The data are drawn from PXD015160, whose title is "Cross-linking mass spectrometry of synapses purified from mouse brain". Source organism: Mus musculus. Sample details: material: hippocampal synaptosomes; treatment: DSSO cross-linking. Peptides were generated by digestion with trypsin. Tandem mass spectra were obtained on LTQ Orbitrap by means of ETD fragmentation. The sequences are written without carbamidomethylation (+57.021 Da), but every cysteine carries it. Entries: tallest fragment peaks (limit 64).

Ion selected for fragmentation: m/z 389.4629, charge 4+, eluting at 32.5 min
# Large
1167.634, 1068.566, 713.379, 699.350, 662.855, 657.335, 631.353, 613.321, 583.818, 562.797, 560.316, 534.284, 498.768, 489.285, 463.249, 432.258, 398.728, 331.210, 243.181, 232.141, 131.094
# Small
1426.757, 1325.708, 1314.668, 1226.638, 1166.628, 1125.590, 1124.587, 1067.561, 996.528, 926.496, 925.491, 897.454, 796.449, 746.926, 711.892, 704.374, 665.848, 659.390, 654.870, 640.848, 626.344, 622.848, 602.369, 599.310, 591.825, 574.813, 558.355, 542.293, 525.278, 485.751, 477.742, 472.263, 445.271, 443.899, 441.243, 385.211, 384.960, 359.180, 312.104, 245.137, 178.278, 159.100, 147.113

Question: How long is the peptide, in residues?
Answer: Residues: 15.

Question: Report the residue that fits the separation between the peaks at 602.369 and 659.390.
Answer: Delta = 57.021; match: glycine (G) (residue mass 57.021).

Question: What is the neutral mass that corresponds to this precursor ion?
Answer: 1553.822 Da, which is the difference m/z − 1.00728 multiplied by 4.

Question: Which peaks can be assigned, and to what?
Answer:
z1: 131.09
y1: 147.11
z2: 232.14
c2: 243.18
z3: 331.21
c7^2: 398.73
z4: 432.26
c8^2: 463.25
z10^2: 477.74
c4: 489.29
c9^2: 498.77
c10^2: 534.28
z6: 560.32
c11^2: 562.80
z12^2: 583.82
c5: 602.37
c12^2: 613.32
z7: 631.35
z13^2: 657.34
c6: 659.39
c13^2: 662.86
c14^2: 713.38
c7: 796.45
z9: 897.45
c8: 925.49
c8 13C: 926.50
c9: 996.53
c10: 1067.56
z11+H: 1068.57
c11: 1124.59
c11 13C: 1125.59
z12: 1166.63
z12+H: 1167.63
z13+H: 1314.67

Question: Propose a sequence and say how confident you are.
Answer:
- KPM(+15.99)VLGHEAAGTVTK	0.99

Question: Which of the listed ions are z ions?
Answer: z1, z2, z3, z4, z6, z7, z9, z10, z12 and z13.

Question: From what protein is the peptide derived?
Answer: Sorbitol dehydrogenase (Sord, Q64442), residues 64 to 78.

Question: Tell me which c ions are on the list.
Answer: c2, c4, c5, c6, c7, c8, c9, c10, c11, c12, c13 and c14.